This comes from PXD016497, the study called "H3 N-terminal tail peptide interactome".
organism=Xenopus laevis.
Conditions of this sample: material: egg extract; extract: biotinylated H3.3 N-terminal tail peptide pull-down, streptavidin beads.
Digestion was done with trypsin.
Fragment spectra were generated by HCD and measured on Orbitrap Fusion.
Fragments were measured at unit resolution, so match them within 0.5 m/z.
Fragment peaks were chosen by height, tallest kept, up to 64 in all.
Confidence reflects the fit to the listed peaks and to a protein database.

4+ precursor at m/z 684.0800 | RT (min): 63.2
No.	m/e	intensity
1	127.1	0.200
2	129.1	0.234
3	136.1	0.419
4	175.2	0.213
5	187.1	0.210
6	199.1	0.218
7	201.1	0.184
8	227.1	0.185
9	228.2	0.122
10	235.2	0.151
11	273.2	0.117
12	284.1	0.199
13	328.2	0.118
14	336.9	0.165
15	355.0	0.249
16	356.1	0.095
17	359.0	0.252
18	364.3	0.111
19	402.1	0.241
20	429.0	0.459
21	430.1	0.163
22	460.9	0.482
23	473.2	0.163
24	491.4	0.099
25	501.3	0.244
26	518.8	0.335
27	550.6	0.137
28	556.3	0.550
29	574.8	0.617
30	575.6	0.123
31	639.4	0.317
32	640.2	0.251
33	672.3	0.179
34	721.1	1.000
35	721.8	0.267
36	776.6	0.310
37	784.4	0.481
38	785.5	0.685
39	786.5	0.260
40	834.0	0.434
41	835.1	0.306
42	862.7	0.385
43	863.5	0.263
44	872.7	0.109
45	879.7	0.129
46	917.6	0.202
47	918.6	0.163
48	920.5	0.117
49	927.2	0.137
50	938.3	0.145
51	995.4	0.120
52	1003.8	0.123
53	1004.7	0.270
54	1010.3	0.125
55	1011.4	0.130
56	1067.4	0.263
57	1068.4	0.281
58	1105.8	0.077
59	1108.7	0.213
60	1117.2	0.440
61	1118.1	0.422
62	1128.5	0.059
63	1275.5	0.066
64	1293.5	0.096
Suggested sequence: VTYHPEGPEGPEYEIDFTPPFRR
ID confidence: 99%
Formula: C126H177N31O38
Calculated mass: 2732.2871 Da
Precursor error: +1.4 ppm
Cleavages seen: 16 of 22
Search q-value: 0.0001
Order not shown by the fragments: V1-T2, Y3-H4, I15-D16, F17-T18, F21-R22
Assignments: y1 = 175.2; y5 = 672.3; y5^2+ = 336.9; y7 = 920.5; y7^2+ = 460.9; y9^2+ = 574.8; y10^2+ = 639.4; y11^2+ = 721.1; y12^2+ = 785.5; y13^2+ = 834.0; y13^3+ = 556.3; y14^2+ = 862.7; y15^2+ = 927.2; y17^2+ = 1003.8; y18^2+ = 1068.4; y19^2+ = 1117.2; b2 = 201.1; b4 = 501.3; b7 = 784.4; b9 = 1010.3; b10 = 1067.4; b12 = 1293.5; b20^2+ = 1128.5; b12-H2O = 1275.5; a4 = 473.2; b3 or b6^2+ = 364.3; Y immonium = 136.1